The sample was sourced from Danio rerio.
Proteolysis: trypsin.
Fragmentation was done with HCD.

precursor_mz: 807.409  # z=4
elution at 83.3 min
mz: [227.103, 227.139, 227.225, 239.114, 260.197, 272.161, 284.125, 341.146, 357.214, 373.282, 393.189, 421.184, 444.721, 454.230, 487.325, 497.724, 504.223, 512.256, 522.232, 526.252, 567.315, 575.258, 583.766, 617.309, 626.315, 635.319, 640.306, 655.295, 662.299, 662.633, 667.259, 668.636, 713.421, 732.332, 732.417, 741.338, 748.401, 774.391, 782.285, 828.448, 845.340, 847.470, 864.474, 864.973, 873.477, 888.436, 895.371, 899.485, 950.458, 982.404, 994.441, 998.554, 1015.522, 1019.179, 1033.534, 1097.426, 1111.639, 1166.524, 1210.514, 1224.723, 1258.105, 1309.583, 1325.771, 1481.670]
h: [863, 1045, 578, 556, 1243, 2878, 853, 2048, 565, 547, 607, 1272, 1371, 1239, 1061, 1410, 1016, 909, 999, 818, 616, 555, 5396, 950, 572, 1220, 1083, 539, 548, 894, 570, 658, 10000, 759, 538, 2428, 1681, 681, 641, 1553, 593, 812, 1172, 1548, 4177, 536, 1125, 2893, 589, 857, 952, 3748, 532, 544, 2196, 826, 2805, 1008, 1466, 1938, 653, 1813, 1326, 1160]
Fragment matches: 227.103 [internal-PE], 239.114 [internal-HT], 260.197 [y(2)], 272.161 [b(3)], 284.125 [internal-PGE], 341.146 [internal-PEN], 357.214 [y(6)^2], 373.282 [y(3)], 421.184 [internal-PGEH], 444.721 [b(8)^2], 454.230 [internal-PENL], 487.325 [y(4)], 522.232 [internal-PGEHT], 526.252 [b(9)^2], 567.315 [internal-PENLL], 575.258 [b(10)-17^2], 583.766 [b(10)^2], 635.319 [internal-PGEHTL], 640.306 [b(11)^2], 713.421 [y(6)], 732.332 [b(13)-18^2], 741.338 [b(13)^2], 774.391 [b(7)], 828.448 [y(7)], 864.474 [y(16)-18^2], 864.973 [y(16)-18^2 isotope], 873.477 [y(16)^2], 888.436 [b(8)], 899.485 [y(8)], 998.554 [y(9)], 1111.639 [y(10)], 1166.524 [b(10)], 1224.723 [y(11)], 1325.771 [y(12)], 1481.670 [b(13)]
Likeliest peptide: TAVIDHHNYDISDPGEHTLIVADPENLLK
Est. probability: 0.99
Modified residues: none; Elemental formula: C142H220N38O48; Theoretical neutral mass: 3225.5942 Da; Explained intensity: 71%; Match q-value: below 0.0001; Protein: Dolichyl-diphosphooligosaccharide--protein glycosyltransferase 48 kDa subunit (ddost, Q6NYS8); Protein's organism: Danio rerio; Measured neutral mass: 3225.607 Da; Order not fixed by the main ion series: T1-V3, I4-H7, S12-D13, P14-H17, P24-E25, L28-K29